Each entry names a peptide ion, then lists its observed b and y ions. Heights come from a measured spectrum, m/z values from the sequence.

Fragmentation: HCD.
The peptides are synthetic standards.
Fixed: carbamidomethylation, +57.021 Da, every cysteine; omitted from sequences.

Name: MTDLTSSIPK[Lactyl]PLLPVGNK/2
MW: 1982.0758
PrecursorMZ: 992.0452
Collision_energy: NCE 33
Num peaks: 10
147.11 310 y1+
261.16 94 y2+
348.12 309 b3+
461.21 139 b4+
514.30 999 y5+
562.25 106 b5+
627.38 168 y6+
837.52 670 y8+
1134.69 919 y10+
1247.77 99 y11+

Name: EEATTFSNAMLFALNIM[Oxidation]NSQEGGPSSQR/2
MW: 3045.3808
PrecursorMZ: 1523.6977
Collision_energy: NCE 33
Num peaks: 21
175.12 471 y1+
259.09 210 b2+
303.18 225 y2+
330.13 160 b3+
390.21 286 y3+
431.18 126 b4+
574.29 362 y5+
631.32 342 y6+
688.34 999 y7+
817.38 434 y8+
817.38 434 y15++
945.44 201 y9+
951.41 275 b9+
1032.47 307 y10+
1146.51 424 y11+
1293.55 246 y12+
1406.63 154 y13+
1520.68 192 y14+
1633.76 139 y15+
1640.76 465 b15+
1704.80 198 y16+

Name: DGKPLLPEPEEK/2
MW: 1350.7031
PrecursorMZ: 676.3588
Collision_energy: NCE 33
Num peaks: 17
147.11 263 y1+
276.16 101 y2+
301.15 78 b3+
398.20 50 b4+
405.20 69 y3+
502.25 612 y4+
511.29 67 b5+
526.29 56 y9++
618.85 56 y11++
624.37 144 b6+
631.29 40 y5+
728.35 803 y6+
841.43 234 y7+
850.47 72 b8+
954.51 94 y8+
1051.57 999 y9+
1076.56 60 b10+

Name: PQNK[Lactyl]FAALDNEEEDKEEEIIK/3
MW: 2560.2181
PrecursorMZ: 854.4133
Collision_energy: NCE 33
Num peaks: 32
147.11 978 y1+
226.12 999 b2+
260.20 502 y2+
340.16 512 b3+
373.28 169 y3+
415.21 101 b7++
502.32 176 y4+
540.28 612 b4+
631.31 134 y10++
631.37 172 y5+
650.81 83 b11++
687.35 359 b5+
752.85 189 y12++
758.38 408 b6+
760.41 400 y6+
810.37 183 y13++
829.42 505 b7+
866.91 133 y14++
888.50 252 y7+
902.43 214 y15++
937.95 324 y16++
942.50 166 b8+
1003.53 200 y8+
1011.48 381 y17++
1057.53 254 b9+
1094.98 176 b18++
1132.57 248 y9+
1168.56 148 y19++
1261.62 338 y10+
1504.70 92 y12+
1619.73 143 y13+
1732.81 110 y14+